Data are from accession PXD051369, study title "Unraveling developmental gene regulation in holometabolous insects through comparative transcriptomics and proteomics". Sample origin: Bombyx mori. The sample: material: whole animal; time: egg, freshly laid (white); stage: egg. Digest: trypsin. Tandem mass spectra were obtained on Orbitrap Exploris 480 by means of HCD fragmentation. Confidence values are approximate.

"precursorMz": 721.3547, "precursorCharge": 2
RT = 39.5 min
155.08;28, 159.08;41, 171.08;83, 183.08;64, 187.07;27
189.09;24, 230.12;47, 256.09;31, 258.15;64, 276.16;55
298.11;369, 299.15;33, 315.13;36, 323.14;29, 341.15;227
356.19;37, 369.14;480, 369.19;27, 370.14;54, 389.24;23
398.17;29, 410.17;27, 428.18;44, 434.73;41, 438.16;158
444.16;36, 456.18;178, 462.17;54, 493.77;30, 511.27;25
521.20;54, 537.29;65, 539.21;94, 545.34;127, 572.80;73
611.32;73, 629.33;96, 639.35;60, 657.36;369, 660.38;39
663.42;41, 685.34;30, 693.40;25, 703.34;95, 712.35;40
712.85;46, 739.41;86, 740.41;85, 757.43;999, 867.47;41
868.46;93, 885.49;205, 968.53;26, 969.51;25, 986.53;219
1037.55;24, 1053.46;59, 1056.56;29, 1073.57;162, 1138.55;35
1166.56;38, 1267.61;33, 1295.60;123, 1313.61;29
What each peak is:
- 276.16: y2
- 389.24: y3
- 545.34: y4
- 660.38: y5
- 757.43: y6
- 885.49: y7
- 986.53: y8
- 493.77: y8^2
- 1073.57: y9
- 537.29: y9^2
- 572.80: y10^2
- 183.08: b2
- 298.11: b3
- 369.14: b4
- 456.18: b5
- 1053.46: b10
- 1166.56: b11
- 1295.60: b12
- 258.15: y2-H2O
- 739.41: y6-H2O
- 740.41: y6-NH3
- 867.47: y7-H2O
- 868.46: y7-NH3
- 434.73: y7-NH3^2
- 968.53: y8-H2O
- 969.51: y8-NH3
- 438.16: b5-H2O
- 539.21: b6-H2O
- 155.08: a2
- 341.15: a4
- 428.18: a5
- 1138.55: a11
- 1267.61: a12
- 712.35: prec-H2O^2
- 712.85: prec-NH3^2
- 159.08: internal AS
- 171.08: internal ST-H2O
- 187.07: internal AD
- 189.09: internal ST
- 230.12: internal TQ
- 369.19: internal PDR
- 611.32: internal PDRLE
Matches:
1. [Gln->pyro-Glu]-QADASTQPDRLEK (confident, 99%)
Precursor mass error: +7.2 ppm; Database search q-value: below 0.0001; Species: Bombyx mori; Order taken from the database: Q1-A2